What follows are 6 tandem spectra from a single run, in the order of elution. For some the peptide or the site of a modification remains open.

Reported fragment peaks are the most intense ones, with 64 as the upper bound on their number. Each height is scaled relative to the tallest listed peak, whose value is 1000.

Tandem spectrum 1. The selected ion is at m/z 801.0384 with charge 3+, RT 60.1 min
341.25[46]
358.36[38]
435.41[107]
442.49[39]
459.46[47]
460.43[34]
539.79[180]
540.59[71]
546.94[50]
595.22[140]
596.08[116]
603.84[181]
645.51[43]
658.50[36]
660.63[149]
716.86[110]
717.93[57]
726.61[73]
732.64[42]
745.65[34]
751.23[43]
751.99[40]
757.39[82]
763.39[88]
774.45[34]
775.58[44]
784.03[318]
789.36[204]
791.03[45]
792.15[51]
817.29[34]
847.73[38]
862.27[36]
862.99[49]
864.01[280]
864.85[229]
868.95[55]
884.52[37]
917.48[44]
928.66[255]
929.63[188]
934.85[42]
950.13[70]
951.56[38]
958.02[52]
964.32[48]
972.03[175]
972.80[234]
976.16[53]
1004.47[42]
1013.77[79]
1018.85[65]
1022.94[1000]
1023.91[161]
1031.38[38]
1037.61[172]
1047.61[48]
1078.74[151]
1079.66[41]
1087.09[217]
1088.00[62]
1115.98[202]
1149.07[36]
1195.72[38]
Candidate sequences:
1) DELEKNENLNDDKLDEENPK, probability 90%
Intensity explained: 24%
Protein's organism: Homo sapiens
Neutral mass: 2400.093 Da
Order taken from the database: D1-E2, E4-L9, N10-D11, D12-K20
Peak identities:
341.25[46] "?"
358.36[38] "?"
435.41[107] "?"
442.49[39] "?"
459.46[47] "?"
460.43[34] "?"
539.79[180] "?"
540.59[71] "?"
546.94[50] "?"
595.22[140] "?"
596.08[116] "?"
603.84[181] "?"
645.51[43] "?"
658.50[36] "y_11^2"
660.63[149] "?"
716.86[110] "?"
717.93[57] "?"
726.61[73] "?"
732.64[42] "?"
745.65[34] "?"
751.23[43] "?"
751.99[40] "?"
757.39[82] "?"
763.39[88] "?"
774.45[34] "?"
775.58[44] "?"
784.03[318] "?"
789.36[204] "?"
791.03[45] "?"
792.15[51] "?"
817.29[34] "?"
847.73[38] "?"
862.27[36] "?"
862.99[49] "?"
864.01[280] "?"
864.85[229] "?"
868.95[55] "?"
884.52[37] "?"
917.48[44] "?"
928.66[255] "?"
929.63[188] "?"
934.85[42] "?"
950.13[70] "?"
951.56[38] "?"
958.02[52] "?"
964.32[48] "?"
972.03[175] "b_8 or y_8"
972.80[234] "?"
976.16[53] "?"
1004.47[42] "?"
1013.77[79] "?"
1018.85[65] "?"
1022.94[1000] "y_17^2"
1023.91[161] "?"
1031.38[38] "?"
1037.61[172] "?"
1047.61[48] "?"
1078.74[151] "y_18^2"
1079.66[41] "?"
1087.09[217] "y_9"
1088.00[62] "y_9+i"
1115.98[202] "?"
1149.07[36] "?"
1195.72[38] "?"

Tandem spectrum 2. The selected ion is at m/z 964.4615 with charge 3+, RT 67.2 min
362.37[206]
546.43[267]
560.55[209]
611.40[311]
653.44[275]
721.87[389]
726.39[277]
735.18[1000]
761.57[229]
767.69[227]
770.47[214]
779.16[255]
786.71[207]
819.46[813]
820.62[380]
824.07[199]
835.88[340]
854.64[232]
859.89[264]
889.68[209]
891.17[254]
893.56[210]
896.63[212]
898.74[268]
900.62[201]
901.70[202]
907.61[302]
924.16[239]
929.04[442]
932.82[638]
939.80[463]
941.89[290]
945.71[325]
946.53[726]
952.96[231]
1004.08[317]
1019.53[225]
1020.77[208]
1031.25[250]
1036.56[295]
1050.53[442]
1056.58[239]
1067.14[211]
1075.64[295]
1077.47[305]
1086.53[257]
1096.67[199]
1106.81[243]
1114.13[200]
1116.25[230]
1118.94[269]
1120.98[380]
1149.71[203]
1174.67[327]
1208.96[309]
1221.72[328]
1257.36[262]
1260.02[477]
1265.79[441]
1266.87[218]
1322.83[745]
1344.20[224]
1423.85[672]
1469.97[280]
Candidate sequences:
1) TFGPASISHDNNNISSTSELGTDLANTK, probability 90%
Intensity explained: 26%
Protein's organism: Homo sapiens
Neutral mass: 2890.363 Da
Order taken from the database: T1-S8, D10-I14, S15-E19, G21-T22, L24-A25, N26-K28
Peak identities:
362.37[206] "y_3"
546.43[267] "y_5"
560.55[209] "?"
611.40[311] "?"
653.44[275] "?"
721.87[389] "?"
726.39[277] "?"
735.18[1000] "b_14^2"
761.57[229] "b_8"
767.69[227] "?"
770.47[214] "?"
779.16[255] "?"
786.71[207] "?"
819.46[813] "y_8"
820.62[380] "y_8+i"
824.07[199] "?"
835.88[340] "?"
854.64[232] "?"
859.89[264] "?"
889.68[209] "?"
891.17[254] "?"
893.56[210] "?"
896.63[212] "?"
898.74[268] "b_9"
900.62[201] "?"
901.70[202] "?"
907.61[302] "?"
924.16[239] "?"
929.04[442] "?"
932.82[638] "y_9"
939.80[463] "?"
941.89[290] "?"
945.71[325] "?"
946.53[726] "?"
952.96[231] "?"
1004.08[317] "?"
1019.53[225] "?"
1020.77[208] "?"
1031.25[250] "?"
1036.56[295] "?"
1050.53[442] "?"
1056.58[239] "b_21-18^2"
1067.14[211] "?"
1075.64[295] "?"
1077.47[305] "?"
1086.53[257] "?"
1096.67[199] "?"
1106.81[243] "?"
1114.13[200] "?"
1116.25[230] "b_22^2"
1118.94[269] "?"
1120.98[380] "?"
1149.71[203] "?"
1174.67[327] "?"
1208.96[309] "?"
1221.72[328] "?"
1257.36[262] "?"
1260.02[477] "?"
1265.79[441] "b_25^2"
1266.87[218] "?"
1322.83[745] "?"
1344.20[224] "?"
1423.85[672] "y_14"
1469.97[280] "?"

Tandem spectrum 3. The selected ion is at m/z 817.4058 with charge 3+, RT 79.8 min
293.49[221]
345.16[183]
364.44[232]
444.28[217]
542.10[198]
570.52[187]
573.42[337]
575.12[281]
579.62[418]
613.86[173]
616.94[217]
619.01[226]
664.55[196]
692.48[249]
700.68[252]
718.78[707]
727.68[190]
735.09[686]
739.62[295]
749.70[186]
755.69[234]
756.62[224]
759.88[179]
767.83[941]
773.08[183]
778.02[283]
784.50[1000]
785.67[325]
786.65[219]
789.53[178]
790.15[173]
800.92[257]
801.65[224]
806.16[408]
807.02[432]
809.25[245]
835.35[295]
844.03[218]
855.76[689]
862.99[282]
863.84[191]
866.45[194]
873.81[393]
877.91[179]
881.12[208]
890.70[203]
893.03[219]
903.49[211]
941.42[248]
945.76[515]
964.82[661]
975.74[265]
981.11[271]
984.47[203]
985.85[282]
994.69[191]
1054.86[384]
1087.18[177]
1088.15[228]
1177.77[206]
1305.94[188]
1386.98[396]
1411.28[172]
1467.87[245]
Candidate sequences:
1) VNLAICLQGTSGPDPTTVYVDMR, probability 60%
Neutral mass: 2449.196 Da
Peak identities:
293.49[221] "?"
345.16[183] "?"
364.44[232] "?"
444.28[217] "?"
542.10[198] "?"
570.52[187] "b_12-18^2"
573.42[337] "?"
575.12[281] "?"
579.62[418] "b_12^2"
613.86[173] "?"
616.94[217] "?"
619.01[226] "b_13-18^2"
664.55[196] "?"
692.48[249] "?"
700.68[252] "?"
718.78[707] "?"
727.68[190] "?"
735.09[686] "?"
739.62[295] "?"
749.70[186] "?"
755.69[234] "?"
756.62[224] "?"
759.88[179] "?"
767.83[941] "?"
773.08[183] "?"
778.02[283] "?"
784.50[1000] "b_16^2"
785.67[325] "?"
786.65[219] "?"
789.53[178] "y_15-18^2"
790.15[173] "?"
800.92[257] "?"
801.65[224] "?"
806.16[408] "?"
807.02[432] "?"
809.25[245] "?"
835.35[295] "b_17^2"
844.03[218] "?"
855.76[689] "?"
862.99[282] "?"
863.84[191] "?"
866.45[194] "y_7-17"
873.81[393] "?"
877.91[179] "?"
881.12[208] "?"
890.70[203] "?"
893.03[219] "?"
903.49[211] "?"
941.42[248] "?"
945.76[515] "?"
964.82[661] "?"
975.74[265] "?"
981.11[271] "?"
984.47[203] "y_8"
985.85[282] "?"
994.69[191] "?"
1054.86[384] "?"
1087.18[177] "?"
1088.15[228] "?"
1177.77[206] "?"
1305.94[188] "?"
1386.98[396] "?"
1411.28[172] "?"
1467.87[245] "?"

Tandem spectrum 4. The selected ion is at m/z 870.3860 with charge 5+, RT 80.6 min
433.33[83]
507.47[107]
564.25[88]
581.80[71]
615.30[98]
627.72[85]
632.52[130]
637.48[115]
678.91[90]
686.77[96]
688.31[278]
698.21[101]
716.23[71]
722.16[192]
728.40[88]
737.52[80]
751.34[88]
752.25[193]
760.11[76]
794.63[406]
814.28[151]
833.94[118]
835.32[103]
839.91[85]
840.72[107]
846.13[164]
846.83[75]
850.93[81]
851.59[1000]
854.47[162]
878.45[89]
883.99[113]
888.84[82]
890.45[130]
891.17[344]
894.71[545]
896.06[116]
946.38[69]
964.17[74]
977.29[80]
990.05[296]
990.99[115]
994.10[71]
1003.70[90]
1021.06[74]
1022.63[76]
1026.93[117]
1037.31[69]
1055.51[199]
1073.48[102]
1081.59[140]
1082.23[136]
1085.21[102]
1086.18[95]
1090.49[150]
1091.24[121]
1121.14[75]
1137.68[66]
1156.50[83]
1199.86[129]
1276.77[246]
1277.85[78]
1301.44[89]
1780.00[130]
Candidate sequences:
1) MSCM[+15.9949]DNKDGSCSVEYIPYEAGTYSLNVTYGGHQVPGSPFK, probability 45%
2) M[+15.9949]SCMDNKDGSCSVEYIPYEAGTYSLNVTYGGHQVPGSPFK, probability 40%
These differ only in where the modification sits.
Protein's organism: Homo sapiens
Neutral mass: 4346.894 Da
Peak identities (top candidate):
433.33[83] "?"
507.47[107] "?"
564.25[88] "?"
581.80[71] "?"
615.30[98] "y_6-17"
627.72[85] "?"
632.52[130] "y_6"
637.48[115] "y_12^2"
678.91[90] "?"
686.77[96] "?"
688.31[278] "?"
698.21[101] "b_6"
716.23[71] "?"
722.16[192] "?"
728.40[88] "?"
737.52[80] "y_14^2"
751.34[88] "?"
752.25[193] "b_14^2"
760.11[76] "?"
794.63[406] "y_15^2"
814.28[151] "?"
833.94[118] "b_15^2"
835.32[103] "?"
839.91[85] "?"
840.72[107] "?"
846.13[164] "?"
846.83[75] "?"
850.93[81] "y_16^2"
851.59[1000] "?"
854.47[162] "?"
878.45[89] "?"
883.99[113] "?"
888.84[82] "?"
890.45[130] "b_16^2"
891.17[344] "?"
894.71[545] "y_17^2 or y_25^3"
896.06[116] "?"
946.38[69] "?"
964.17[74] "?"
977.29[80] "?"
990.05[296] "?"
990.99[115] "?"
994.10[71] "?"
1003.70[90] "?"
1021.06[74] "?"
1022.63[76] "?"
1026.93[117] "?"
1037.31[69] "?"
1055.51[199] "y_20^2"
1073.48[102] "?"
1081.59[140] "y_21-18^2"
1082.23[136] "?"
1085.21[102] "b_19^2 or b_10"
1086.18[95] "?"
1090.49[150] "y_21^2"
1091.24[121] "?"
1121.14[75] "?"
1137.68[66] "?"
1156.50[83] "?"
1199.86[129] "b_22^2"
1276.77[246] "?"
1277.85[78] "?"
1301.44[89] "?"
1780.00[130] "?"

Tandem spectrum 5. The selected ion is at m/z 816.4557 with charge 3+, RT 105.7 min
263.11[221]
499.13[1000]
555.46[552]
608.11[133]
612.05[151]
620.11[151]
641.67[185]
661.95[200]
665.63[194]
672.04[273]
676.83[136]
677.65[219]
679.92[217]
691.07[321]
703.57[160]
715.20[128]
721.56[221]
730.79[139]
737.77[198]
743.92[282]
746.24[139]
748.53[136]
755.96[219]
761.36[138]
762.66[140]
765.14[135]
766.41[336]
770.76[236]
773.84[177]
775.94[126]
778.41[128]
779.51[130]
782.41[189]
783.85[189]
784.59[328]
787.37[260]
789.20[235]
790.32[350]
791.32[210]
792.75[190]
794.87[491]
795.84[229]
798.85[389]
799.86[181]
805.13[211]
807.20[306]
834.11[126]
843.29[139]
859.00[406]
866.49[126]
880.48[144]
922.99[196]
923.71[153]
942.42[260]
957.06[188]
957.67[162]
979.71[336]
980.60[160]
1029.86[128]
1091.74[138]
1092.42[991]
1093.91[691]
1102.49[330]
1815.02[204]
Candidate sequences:
1) M[Oxidation]LEVLVVKLPLSEHWALPGGSR, probability 50%
2) FDNLRMLIVEKMLEVFHAIK at M+1, probability 20%
Different peptides fit this precursor.
Neutral mass: 2446.345 Da
Peak identities (top candidate):
263.11[221] "?"
499.13[1000] "?"
555.46[552] "y_10^2"
608.11[133] "?"
612.05[151] "?"
620.11[151] "?"
641.67[185] "?"
661.95[200] "?"
665.63[194] "?"
672.04[273] "?"
676.83[136] "?"
677.65[219] "?"
679.92[217] "?"
691.07[321] "?"
703.57[160] "?"
715.20[128] "?"
721.56[221] "?"
730.79[139] "?"
737.77[198] "?"
743.92[282] "?"
746.24[139] "?"
748.53[136] "?"
755.96[219] "?"
761.36[138] "?"
762.66[140] "?"
765.14[135] "?"
766.41[336] "?"
770.76[236] "?"
773.84[177] "?"
775.94[126] "?"
778.41[128] "?"
779.51[130] "?"
782.41[189] "b_7-18"
783.85[189] "?"
784.59[328] "?"
787.37[260] "?"
789.20[235] "?"
790.32[350] "?"
791.32[210] "?"
792.75[190] "?"
794.87[491] "?"
795.84[229] "?"
798.85[389] "?"
799.86[181] "?"
805.13[211] "?"
807.20[306] "?"
834.11[126] "?"
843.29[139] "y_8"
859.00[406] "?"
866.49[126] "?"
880.48[144] "?"
922.99[196] "?"
923.71[153] "y_17^2"
942.42[260] "?"
957.06[188] "?"
957.67[162] "?"
979.71[336] "?"
980.60[160] "?"
1029.86[128] "y_19^2"
1091.74[138] "?"
1092.42[991] "?"
1093.91[691] "b_20^2 or y_20^2"
1102.49[330] "?"
1815.02[204] "?"

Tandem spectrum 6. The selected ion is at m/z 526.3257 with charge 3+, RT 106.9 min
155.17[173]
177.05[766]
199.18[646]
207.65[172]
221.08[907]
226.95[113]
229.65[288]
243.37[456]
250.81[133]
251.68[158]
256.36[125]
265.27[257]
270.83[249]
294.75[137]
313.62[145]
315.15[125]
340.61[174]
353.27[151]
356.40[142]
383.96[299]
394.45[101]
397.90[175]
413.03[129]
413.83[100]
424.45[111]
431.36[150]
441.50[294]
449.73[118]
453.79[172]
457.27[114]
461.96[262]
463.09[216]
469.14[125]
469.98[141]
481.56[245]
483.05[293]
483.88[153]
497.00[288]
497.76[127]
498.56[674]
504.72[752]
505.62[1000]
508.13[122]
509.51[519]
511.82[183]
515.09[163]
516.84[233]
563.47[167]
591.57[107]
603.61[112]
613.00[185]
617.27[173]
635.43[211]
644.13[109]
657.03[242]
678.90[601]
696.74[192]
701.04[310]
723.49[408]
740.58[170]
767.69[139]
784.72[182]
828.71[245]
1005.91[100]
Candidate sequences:
1) VRPSHKRCIVILR, probability 75%
Neutral mass: 1575.955 Da
Peak identities:
155.17[173] "?"
177.05[766] "b_3^2"
199.18[646] "?"
207.65[172] "?"
221.08[907] "b_4^2"
226.95[113] "?"
229.65[288] "?"
243.37[456] "?"
250.81[133] "y_4^2"
251.68[158] "?"
256.36[125] "b_2"
265.27[257] "?"
270.83[249] "?"
294.75[137] "?"
313.62[145] "?"
315.15[125] "?"
340.61[174] "?"
353.27[151] "b_3 or b_6^2"
356.40[142] "?"
383.96[299] "?"
394.45[101] "?"
397.90[175] "?"
413.03[129] "?"
413.83[100] "?"
424.45[111] "?"
431.36[150] "b_7^2"
441.50[294] "y_11^3"
449.73[118] "?"
453.79[172] "?"
457.27[114] "?"
461.96[262] "?"
463.09[216] "?"
469.14[125] "?"
469.98[141] "?"
481.56[245] "?"
483.05[293] "b_8^2"
483.88[153] "?"
497.00[288] "?"
497.76[127] "?"
498.56[674] "?"
504.72[752] "?"
505.62[1000] "?"
508.13[122] "?"
509.51[519] "?"
511.82[183] "?"
515.09[163] "?"
516.84[233] "?"
563.47[167] "?"
591.57[107] "?"
603.61[112] "?"
613.00[185] "y_10^2"
617.27[173] "?"
635.43[211] "?"
644.13[109] "?"
657.03[242] "?"
678.90[601] "?"
696.74[192] "?"
701.04[310] "?"
723.49[408] "?"
740.58[170] "?"
767.69[139] "?"
784.72[182] "?"
828.71[245] "?"
1005.91[100] "?"

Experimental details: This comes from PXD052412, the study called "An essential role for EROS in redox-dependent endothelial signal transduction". The specimen is from Homo sapiens. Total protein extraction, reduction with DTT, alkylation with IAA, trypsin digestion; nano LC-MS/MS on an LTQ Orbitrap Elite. Recorded for this sample: strain: HUVEC; material: cells. The digestion used trypsin. Instrument: LTQ Orbitrap Elite; fragmentation: CID. Fragments were measured at unit resolution, so match them within 0.5 m/z.